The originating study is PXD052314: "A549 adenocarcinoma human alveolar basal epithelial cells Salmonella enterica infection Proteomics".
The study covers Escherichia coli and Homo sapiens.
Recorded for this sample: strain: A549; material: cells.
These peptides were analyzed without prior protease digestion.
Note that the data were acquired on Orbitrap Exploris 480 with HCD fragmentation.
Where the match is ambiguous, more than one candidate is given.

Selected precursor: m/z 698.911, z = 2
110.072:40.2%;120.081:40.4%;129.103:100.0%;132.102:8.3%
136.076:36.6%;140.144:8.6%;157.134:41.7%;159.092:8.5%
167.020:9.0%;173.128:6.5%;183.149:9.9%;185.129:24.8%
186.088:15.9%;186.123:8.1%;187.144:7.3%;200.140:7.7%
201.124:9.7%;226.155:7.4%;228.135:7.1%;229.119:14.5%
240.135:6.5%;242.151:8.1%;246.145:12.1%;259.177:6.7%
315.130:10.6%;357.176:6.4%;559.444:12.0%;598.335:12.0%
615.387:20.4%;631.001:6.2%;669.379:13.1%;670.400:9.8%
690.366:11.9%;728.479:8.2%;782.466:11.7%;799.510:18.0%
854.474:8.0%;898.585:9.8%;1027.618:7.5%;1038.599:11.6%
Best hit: ALGQEVAIKQINL
Assignment confidence: 99%
Modified residues: none; Molecular formula: C62H109N17O19; Calculated monoisotopic mass: 1395.8086 Da; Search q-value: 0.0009; Source protein: Serine/threonine-protein kinase PAK 2 (PAK2, Q13177); Location: 270-282; Taxon: Homo sapiens
Marked peaks: 132.102 = y1 | 246.145 = y2 | 615.387 = y5 | 799.510 = y7 | 898.585 = y8 | 1027.618 = y9 | 185.129 = b2 | 242.151 = b3 | 1038.599 = b10 | 228.135 = y2-18 | 229.119 = y2-17 | 598.335 = y11-17^2 | 157.134 = a2 | 315.130 = internal GQE | 357.176 = internal QEV